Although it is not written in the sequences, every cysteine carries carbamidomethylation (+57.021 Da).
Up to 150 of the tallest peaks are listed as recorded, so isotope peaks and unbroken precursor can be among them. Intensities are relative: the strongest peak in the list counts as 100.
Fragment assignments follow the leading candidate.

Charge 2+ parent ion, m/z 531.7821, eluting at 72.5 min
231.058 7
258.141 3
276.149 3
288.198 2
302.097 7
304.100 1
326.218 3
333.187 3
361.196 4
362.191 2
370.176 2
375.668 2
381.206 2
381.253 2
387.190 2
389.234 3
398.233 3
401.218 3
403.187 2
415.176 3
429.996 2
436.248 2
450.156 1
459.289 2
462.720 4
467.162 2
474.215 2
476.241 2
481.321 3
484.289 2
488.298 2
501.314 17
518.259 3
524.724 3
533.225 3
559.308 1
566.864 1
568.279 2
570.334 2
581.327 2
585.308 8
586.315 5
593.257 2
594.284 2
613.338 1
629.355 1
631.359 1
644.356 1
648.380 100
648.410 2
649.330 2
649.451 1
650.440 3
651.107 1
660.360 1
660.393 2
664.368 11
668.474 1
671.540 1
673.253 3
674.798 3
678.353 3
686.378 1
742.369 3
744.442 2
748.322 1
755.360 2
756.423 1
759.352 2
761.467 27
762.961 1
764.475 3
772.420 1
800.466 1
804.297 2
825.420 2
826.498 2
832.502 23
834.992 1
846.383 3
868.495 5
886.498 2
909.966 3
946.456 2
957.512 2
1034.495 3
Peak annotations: b2 (231.06), y2 (288.20), b3 (302.10), b4 (415.18), y4-NH3 (484.29), y4 (501.31), y5-NH3 (631.36), y5 (648.38), y6-NH3 (744.44), y6 (761.47), y7 (832.50)
Match: DDAIFNVLR - very strong, 99%
PTMs: none; Theoretical neutral mass: 1061.5506 Da; Explained intensity: 52%; Bonds covered: 5 of 8; Measured neutral mass: 1061.550 Da; Order not shown by the fragments: N6-V7, L8-R9

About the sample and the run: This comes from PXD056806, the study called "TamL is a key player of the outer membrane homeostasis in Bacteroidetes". Source organism: Flavobacterium johnsoniae. Sample details: medium: CYE medium. Protein digestion was performed with trypsin. The experiment used timsTOF Pro as its mass spectrometer.